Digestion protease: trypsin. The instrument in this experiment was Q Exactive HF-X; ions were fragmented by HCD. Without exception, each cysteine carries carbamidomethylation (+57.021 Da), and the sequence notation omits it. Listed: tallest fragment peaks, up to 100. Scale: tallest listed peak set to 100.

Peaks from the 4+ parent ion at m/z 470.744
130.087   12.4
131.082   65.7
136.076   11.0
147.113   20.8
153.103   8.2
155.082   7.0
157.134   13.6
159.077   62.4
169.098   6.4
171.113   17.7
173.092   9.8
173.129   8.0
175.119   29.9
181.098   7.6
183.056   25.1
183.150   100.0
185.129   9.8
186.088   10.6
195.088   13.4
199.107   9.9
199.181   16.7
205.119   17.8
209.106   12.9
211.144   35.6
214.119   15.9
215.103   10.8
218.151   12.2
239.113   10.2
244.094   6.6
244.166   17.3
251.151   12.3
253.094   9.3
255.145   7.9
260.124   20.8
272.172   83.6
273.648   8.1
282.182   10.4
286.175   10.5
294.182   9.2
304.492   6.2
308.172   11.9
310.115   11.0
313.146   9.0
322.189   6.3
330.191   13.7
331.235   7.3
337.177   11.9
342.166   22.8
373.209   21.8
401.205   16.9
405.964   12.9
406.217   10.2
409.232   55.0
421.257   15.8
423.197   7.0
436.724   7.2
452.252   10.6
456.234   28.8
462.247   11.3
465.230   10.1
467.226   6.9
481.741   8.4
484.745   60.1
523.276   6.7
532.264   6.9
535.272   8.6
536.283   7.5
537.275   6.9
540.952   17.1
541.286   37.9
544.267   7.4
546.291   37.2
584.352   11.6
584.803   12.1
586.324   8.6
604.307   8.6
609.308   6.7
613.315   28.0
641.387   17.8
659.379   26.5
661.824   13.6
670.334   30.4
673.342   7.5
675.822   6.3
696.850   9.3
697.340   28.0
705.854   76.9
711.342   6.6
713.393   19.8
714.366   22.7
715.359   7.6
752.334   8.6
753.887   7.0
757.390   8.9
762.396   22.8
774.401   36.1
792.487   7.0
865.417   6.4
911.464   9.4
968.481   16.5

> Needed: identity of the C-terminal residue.
Arginine, written R.

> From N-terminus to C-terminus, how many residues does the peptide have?
Residue count: 18.

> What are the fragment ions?
y1 at 175.119, y2 at 272.172, y3 at 409.232, y3++ at 205.119, y4 at 546.291, y4++ at 273.648, y5 at 659.379, y5++ at 330.191, y6 at 774.401, y7 at 911.464, y7++ at 456.234, y7+++ at 304.492, y8 at 968.481, y8++ at 484.745, y9++ at 541.286, y10++ at 584.803, y11++ at 613.315, y12++ at 670.334, y13++ at 705.854, y14++ at 762.396, y15+++ at 540.952, y15++++ at 405.964, b2 at 159.077, b3 at 260.124, y2-NH3 at 255.145, y11-H2O++ at 604.307, y12-NH3++ at 661.824, y13-H2O++ at 696.850, y13-NH3++ at 697.340, y14-NH3++ at 753.887, b5-H2O at 452.252, a2 at 131.082, internal AT-H2O at 155.082, internal IA-CO at 157.134, internal LG at 171.113, internal AT at 173.092, internal TP-H2O at 181.098, internal PI-CO at 183.150, internal IA at 185.129, internal AN at 186.088, internal GH at 195.088, internal TP at 199.107, internal PI at 211.144, internal IH at 251.151, internal HD at 253.094, internal PIA at 282.182, internal LGH at 308.172, internal GHD at 310.115, internal LGHD at 423.197, y15++++ M+1 at 406.217

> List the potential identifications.
SATPIANGSLGHDIHHPR [99%]